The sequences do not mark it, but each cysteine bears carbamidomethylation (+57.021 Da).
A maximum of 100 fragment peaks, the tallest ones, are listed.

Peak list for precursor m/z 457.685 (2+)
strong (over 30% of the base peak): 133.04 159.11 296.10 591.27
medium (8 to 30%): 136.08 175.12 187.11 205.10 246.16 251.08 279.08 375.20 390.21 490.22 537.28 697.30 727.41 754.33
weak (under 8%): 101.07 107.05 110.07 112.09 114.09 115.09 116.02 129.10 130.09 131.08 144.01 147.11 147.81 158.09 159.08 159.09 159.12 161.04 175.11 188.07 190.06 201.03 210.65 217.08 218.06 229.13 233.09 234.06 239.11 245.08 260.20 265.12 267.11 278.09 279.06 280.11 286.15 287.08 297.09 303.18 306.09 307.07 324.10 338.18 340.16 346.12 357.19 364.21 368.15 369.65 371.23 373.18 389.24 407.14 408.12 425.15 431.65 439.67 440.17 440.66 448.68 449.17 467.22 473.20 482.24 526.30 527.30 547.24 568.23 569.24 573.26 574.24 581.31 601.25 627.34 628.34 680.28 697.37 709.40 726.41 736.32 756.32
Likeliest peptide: CYTDEAR (confidence 99%)
Elemental formula: C36H55N11O15S
Calculated monoisotopic mass: 913.3600 Da
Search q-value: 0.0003
Neutral mass: 913.355 Da
Order not shown by the fragments: none
Labelled peaks: immonium R-NH3 (112.09) | a1 (133.04) | immonium Y (136.08) | y1-NH3 (158.09) | y1 (175.12) | int. TD (217.08) | y2-NH3 (229.13) | int. DE (245.08) | y2 (246.16) | int. YT (265.12) | a2 (296.10) | b2-H2O (306.09) | b2 (324.10) | int. TDE (346.12) | y3-H2O (357.19) | y3 (375.20) | b3-H2O (407.14) | b3 (425.15) | p-H2O++ (448.68) | p-NH3++ (449.17) | y4-NH3 (473.20) | y4 (490.22) | y5-H2O (573.26) | y5-NH3 (574.24) | y5 (591.27) | y6-H2O (736.32) | y6 (754.33)

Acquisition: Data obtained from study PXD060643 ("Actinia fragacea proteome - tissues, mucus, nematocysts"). The sample was sourced from Actinia fragacea. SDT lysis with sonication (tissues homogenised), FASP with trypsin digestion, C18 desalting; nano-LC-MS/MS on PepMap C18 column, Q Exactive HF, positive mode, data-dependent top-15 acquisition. The enzyme used for digestion was trypsin. Recorded with HCD fragmentation (instrument: Q Exactive HF).